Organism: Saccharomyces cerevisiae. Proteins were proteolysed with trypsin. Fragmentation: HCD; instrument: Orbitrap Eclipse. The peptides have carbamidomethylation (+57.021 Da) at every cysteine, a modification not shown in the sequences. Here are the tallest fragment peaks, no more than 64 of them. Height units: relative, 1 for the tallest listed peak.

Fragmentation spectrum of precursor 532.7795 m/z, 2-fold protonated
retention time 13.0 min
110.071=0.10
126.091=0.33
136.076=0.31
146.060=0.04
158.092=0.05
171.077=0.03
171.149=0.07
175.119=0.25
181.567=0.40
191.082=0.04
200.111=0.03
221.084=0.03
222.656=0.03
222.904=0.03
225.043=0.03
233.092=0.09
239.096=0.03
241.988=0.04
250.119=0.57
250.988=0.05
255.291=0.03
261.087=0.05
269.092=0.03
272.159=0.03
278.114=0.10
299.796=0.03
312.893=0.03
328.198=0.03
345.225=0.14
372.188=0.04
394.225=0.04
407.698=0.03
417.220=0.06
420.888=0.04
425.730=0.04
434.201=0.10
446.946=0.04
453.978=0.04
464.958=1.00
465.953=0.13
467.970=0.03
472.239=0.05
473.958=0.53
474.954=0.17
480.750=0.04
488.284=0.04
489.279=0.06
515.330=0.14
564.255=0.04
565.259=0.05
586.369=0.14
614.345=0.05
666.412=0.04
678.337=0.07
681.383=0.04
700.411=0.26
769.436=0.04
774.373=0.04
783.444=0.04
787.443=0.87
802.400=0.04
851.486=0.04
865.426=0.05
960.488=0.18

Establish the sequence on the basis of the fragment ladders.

The precursor, m/z 532.7795 with charge state 2+, has neutral mass 1063.544 Da.

With water plus a proton (19.018) as the starting point, the y ladder from the C-terminus reads:
y1 175.119: +156.101 = R
y? 345.225: +170.106 = a gap that could be A + V, or G + L/I
y? 515.330: +170.105 = a gap that could be A + V, or G + L/I
y? 586.369: +71.039 = A
y? 700.411: +114.042 = N
y? 787.443: +87.032 = S
Remaining mass between the last y ion and MH+: 277.11 = a gap that could be N + Y

So far the sequence reads (277.11 Da)SNA(170.105 Da)(170.106 Da)R, with masses in place of the unread parts.

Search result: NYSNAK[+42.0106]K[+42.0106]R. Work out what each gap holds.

277.11 = NY (calculated 277.106)
170.105 = K[+42.0106] (calculated 170.106)
170.106 = K[+42.0106] (calculated 170.106)
Whole peptide: calculated 1063.541 Da, measured 1063.544.

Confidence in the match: 90%
Interpreted peaks:
175.119,y(1)
345.225,y(2)
515.330,y(3)
586.369,y(4)
700.411,y(5)
787.443,y(6)
394.225,y(6)(2+)
278.114,b(2)
158.092,y(1)-17
328.198,y(2)-17
769.436,y(6)-18
261.087,b(2)-17
250.119,a(2)
126.091,immonium K(ac)-17
136.076,immonium Y